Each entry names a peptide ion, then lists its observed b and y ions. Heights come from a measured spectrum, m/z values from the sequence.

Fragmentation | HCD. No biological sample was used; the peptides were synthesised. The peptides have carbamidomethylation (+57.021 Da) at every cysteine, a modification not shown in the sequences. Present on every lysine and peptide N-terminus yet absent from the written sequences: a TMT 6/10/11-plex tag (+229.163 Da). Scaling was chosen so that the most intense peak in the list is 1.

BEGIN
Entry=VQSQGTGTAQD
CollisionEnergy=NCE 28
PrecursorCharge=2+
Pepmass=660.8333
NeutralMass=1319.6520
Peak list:
(262.103, 0.752)[y2] (329.239, 0.134)[b1] (333.140, 0.299)[y3] (457.297, 0.258)[b2] (544.329, 0.186)[b3]
(649.279, 0.206)[y7] (672.388, 0.598)[b4] (729.409, 0.340)[b5] (830.457, 0.670)[b6] (887.478, 0.361)[b7]
(988.526, 0.742)[b8] (1059.563, 1.000)[b9]
END

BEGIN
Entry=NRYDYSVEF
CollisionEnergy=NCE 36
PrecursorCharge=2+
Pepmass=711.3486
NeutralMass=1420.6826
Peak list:
(166.086, 0.200)[y1] (295.129, 0.030)[y2] (344.213, 0.020)[b1] (389.706, 1.000)[b4^2+] (471.238, 0.130)[b5^2+]
(500.314, 0.030)[b2] (514.754, 0.590)[b6^2+] (564.288, 0.310)[b7^2+] (628.809, 0.590)[b8^2+] (663.378, 0.020)[b3]
(778.405, 0.240)[b4] (941.468, 0.070)[b5] (1028.500, 0.320)[b6] (1127.568, 0.130)[b7] (1256.611, 0.080)[b8]
END

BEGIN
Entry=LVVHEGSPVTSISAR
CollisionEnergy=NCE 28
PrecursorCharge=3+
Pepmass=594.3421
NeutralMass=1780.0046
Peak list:
(339.729, 0.667)[b4^2+] (404.250, 0.778)[b5^2+] (415.740, 0.556)[y8^2+] (432.761, 0.556)[b6^2+] (476.277, 1.000)[b7^2+]
(533.304, 0.222)[y5] (541.391, 0.556)[b3] (574.337, 0.222)[b9^2+] (620.818, 0.111)[y12^2+] (634.352, 0.444)[y6]
(678.450, 0.222)[b4] (733.420, 0.111)[y7] (830.473, 0.889)[y8] (917.505, 0.111)[y9] (951.546, 0.222)[b7]
(974.527, 0.333)[y10] (1103.569, 0.222)[y11]
END